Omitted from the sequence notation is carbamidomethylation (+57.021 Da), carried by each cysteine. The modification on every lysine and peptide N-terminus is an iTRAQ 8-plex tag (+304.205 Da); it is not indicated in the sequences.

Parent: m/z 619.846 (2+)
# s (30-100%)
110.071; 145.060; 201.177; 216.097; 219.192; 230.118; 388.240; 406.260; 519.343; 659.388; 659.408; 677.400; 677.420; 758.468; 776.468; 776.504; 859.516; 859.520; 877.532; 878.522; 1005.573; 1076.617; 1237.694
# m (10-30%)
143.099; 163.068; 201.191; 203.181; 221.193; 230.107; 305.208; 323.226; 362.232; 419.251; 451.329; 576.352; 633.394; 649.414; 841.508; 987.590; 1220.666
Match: TIGTVTQAGS
P(correct): 0.99
Also possible: none
Modified residues: only the fixed ones | Elemental formula: C45[13C]7H91N14[15N]O19 | Monoisotopic mass: 1237.6821 Da | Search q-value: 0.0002 | From protein: Lactoylglutathione lyase (Ahy_A03g016950, A0A445E4T5) | Protein positions: 233-242 | Measured neutral mass: 1237.677 Da
Fragment ions:
- 776.468: b5
- 659.408: b4-H2O
- 677.420: b4
- 406.260: b1
- 519.343: b2
- 859.520: b6-H2O
- 758.468: b5-H2O
- 216.097: y3-H2O
- 877.532: b6
- 145.060: y2-H2O
- 1005.573: b7
- 1076.617: b8
- 305.208: whole tag
- 649.414: a4
- 163.068: y2
- 576.352: b3
- 987.590: b7-H2O

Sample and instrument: Origin (species): Arachis hypogaea. Recorded for this sample: run type: fraction series; material: shell; extract: high-pH reversed-phase peptide fraction; itraq channels: mixed treatment conditions. Digest: trypsin. The data come from TripleTOF 5600.